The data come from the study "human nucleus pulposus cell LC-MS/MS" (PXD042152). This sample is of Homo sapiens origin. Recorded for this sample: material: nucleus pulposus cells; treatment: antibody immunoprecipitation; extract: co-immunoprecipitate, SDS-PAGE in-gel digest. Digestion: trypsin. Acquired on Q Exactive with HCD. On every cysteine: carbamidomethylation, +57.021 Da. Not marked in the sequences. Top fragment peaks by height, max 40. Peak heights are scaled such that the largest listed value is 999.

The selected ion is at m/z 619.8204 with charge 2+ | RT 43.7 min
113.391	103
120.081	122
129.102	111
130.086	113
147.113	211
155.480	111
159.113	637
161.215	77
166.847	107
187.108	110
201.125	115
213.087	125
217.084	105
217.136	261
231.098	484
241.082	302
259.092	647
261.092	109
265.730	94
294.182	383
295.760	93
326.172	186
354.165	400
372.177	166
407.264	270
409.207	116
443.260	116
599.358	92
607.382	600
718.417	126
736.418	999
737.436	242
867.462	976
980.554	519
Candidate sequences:
- EEIMESILFK, 99%
Mods: none
Calculated monoisotopic mass: 1237.6264 Da
Mass error: -0.1 ppm
Matched intensity: 73%
Cleavages seen: 7 of 9
Protein: Ataxin-2 (ATXN2, Q99700)
Location: 322-331
Order not fixed by the main ion series: S6-I7
Fragment assignments:
120.081 imm(F)
129.102 y1-H2O
130.086 y1-NH3
147.113 y1
201.125 SI internal
217.084 ES internal
231.098 a2
241.082 b2-H2O
259.092 b2
261.092 ME internal
294.182 y2
354.165 b3-H2O
372.177 b3
407.264 y3
607.382 y5
718.417 y6-H2O
736.418 y6
867.462 y7
980.554 y8